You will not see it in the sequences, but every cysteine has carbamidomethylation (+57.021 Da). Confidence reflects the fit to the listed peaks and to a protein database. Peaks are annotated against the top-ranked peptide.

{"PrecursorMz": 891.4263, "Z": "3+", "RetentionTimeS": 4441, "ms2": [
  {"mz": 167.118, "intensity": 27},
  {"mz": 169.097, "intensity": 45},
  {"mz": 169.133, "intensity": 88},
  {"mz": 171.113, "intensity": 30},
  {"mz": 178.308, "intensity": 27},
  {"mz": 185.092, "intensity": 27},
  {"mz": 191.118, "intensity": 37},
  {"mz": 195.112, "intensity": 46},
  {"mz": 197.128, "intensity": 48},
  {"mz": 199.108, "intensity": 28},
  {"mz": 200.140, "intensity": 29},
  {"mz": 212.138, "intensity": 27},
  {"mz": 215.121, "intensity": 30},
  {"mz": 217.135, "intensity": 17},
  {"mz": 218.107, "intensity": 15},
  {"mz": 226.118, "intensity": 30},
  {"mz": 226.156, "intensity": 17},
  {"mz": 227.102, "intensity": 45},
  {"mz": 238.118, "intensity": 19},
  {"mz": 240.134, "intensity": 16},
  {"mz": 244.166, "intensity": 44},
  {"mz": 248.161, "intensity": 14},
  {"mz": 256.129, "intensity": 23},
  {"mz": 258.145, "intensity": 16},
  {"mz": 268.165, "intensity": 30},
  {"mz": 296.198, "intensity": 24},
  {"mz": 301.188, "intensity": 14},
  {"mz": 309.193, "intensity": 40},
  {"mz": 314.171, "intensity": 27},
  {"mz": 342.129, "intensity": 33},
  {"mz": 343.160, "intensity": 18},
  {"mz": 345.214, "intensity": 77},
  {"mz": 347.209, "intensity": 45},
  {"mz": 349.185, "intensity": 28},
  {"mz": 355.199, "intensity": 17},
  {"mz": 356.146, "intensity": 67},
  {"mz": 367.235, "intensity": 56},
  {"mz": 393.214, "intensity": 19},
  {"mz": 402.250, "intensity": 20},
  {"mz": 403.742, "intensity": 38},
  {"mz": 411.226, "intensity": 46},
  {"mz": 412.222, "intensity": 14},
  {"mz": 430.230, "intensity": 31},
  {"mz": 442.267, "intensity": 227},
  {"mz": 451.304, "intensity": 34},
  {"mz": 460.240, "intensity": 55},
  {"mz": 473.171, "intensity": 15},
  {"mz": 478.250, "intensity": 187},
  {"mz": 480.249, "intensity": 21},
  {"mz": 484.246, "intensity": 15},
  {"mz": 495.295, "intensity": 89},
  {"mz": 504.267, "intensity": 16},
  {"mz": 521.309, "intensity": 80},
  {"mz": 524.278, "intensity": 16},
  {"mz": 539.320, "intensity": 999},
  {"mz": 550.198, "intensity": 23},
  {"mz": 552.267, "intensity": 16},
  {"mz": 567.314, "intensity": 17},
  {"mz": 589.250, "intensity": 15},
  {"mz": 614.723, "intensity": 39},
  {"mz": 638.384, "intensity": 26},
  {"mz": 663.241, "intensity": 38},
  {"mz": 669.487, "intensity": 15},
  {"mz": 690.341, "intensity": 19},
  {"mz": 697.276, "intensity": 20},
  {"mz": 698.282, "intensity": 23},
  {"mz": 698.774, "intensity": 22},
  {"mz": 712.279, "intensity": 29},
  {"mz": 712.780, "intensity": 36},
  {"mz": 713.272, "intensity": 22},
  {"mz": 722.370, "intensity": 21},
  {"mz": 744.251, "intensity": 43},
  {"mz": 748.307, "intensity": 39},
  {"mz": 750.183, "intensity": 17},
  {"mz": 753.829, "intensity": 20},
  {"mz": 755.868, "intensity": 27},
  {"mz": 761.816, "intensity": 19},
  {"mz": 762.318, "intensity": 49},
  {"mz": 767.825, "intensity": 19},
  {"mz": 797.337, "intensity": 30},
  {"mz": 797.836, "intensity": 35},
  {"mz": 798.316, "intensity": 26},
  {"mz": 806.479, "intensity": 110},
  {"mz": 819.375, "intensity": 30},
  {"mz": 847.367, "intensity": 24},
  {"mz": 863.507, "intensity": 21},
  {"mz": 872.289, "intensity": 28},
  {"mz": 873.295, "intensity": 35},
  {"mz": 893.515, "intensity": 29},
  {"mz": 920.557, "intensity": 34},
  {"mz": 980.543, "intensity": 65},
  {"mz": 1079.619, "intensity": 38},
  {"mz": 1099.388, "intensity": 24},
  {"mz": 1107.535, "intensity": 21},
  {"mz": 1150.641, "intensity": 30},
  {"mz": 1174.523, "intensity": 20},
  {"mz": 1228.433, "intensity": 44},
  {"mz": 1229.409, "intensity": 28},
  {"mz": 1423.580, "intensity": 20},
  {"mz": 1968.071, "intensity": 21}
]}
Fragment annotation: 167.118: int. PP-CO | 169.097: int. PA | 169.133: int. PV-CO | 171.113: int. VA | 185.092: int. SP | 191.118: a2 | 195.112: int. PP | 197.128: int. PV | 199.108: int. PT | 200.140: int. AK | 227.102: int. EP | 238.118: int. SPA-H2O | 240.134: int. AVS-H2O | 248.161: y2 | 256.129: int. SPA | 258.145: int. AVS | 268.165: int. PAV | 296.198: int. PVV | 342.129: int. PDE | 343.160: int. SSPA | 345.214: y3 | 347.209: b3 | 355.199: int. SPAV | 367.235: int. PVVA | 393.214: int. PPPT | 403.742: y8++ | 442.267: y4 | 460.240: b4-H2O | 473.171: int. MPDE | 478.250: b4 | 521.309: y5-H2O | 539.320: y5 | 567.314: y12-NH3++ | 638.384: y6 | 690.341: b6 | 712.279: b12++ | 712.780: b12++ 13C | 750.183: int. PDEPE[Cation:Fe]E | 761.816: b13++ | 797.337: b14++ | 797.836: b14++ 13C | 806.479: y8 | 819.375: b7 | 893.515: y9 | 980.543: y10 | 1079.619: y11 | 1150.641: y12
Leading candidate: FAKMPDEPEEPVVAVSSPAVPPPTK plus an iron(III) ion in place of three protons (+52.911 Da), site not determined
Assignment confidence: probable, 90%
Runners-up: none
Protein match: Bromodomain-containing protein 4 (BRD4, O60885); Location: 454-478; Measured neutral mass: 2671.257 Da

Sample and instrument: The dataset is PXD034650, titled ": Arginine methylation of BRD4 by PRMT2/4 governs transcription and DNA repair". The origin of the sample is Homo sapiens. The sample: strain: HEK293T; material: Myc-BRD4 immunoprecipitate gel band; genotype: overexpression of Myc-BRD4. The digesting enzyme was trypsin. Acquisition details: instrument Orbitrap Fusion Lumos, fragmentation HCD.